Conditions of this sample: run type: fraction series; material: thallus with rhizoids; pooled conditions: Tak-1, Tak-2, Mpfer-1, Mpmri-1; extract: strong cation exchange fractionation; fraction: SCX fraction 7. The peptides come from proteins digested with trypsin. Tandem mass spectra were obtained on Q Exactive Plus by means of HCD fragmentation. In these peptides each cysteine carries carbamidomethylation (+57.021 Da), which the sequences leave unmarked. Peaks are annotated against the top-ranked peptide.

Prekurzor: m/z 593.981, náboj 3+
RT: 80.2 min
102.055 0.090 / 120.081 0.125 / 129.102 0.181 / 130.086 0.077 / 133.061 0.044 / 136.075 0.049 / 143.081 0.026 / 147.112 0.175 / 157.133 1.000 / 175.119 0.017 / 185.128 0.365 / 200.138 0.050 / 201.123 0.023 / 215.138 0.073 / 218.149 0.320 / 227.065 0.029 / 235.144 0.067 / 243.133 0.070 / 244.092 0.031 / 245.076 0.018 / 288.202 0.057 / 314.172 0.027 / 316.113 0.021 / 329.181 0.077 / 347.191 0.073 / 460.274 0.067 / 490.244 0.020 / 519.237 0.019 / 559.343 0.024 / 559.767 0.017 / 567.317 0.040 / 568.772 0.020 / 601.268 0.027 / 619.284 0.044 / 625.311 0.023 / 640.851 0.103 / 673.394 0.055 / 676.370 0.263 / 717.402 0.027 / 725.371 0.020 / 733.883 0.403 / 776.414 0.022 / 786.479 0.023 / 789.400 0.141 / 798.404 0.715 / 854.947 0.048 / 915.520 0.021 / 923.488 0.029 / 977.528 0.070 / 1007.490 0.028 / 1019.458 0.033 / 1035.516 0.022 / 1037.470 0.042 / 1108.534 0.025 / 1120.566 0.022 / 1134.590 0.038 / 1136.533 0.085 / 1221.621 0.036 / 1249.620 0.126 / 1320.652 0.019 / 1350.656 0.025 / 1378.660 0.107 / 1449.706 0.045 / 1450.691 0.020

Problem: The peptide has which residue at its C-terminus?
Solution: Residue: lysine (K).

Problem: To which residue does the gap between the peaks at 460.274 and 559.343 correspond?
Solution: The separation is 99.069, consistent with valine (V) at residue mass 99.068.

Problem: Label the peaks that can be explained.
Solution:
147.112 y1
218.149 y2
347.191 y3
460.274 y4
559.343 y5
977.528 y9
567.317 y10^2+
640.851 y11^2+
676.370 y12^2+
733.883 y13^2+
798.404 y14^2+
854.947 y15^2+
185.128 b2
314.172 b3
1320.652 b12
129.102 y1-H2O
130.086 y1-NH3
200.138 y2-H2O
201.123 y2-NH3
329.181 y3-H2O
725.371 y13-NH3^2+
789.400 y14-H2O^2+
157.133 a2
215.138 int LE-CO
227.065 int ED-H2O
243.133 int LE
245.076 int ED
316.113 int EDA
102.055 E immonium
120.081 F immonium
136.075 Y immonium

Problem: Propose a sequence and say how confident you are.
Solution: {"ALEDAFRPYGTVLEAK": "99%"}

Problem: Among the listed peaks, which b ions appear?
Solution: b2, b3 and b12.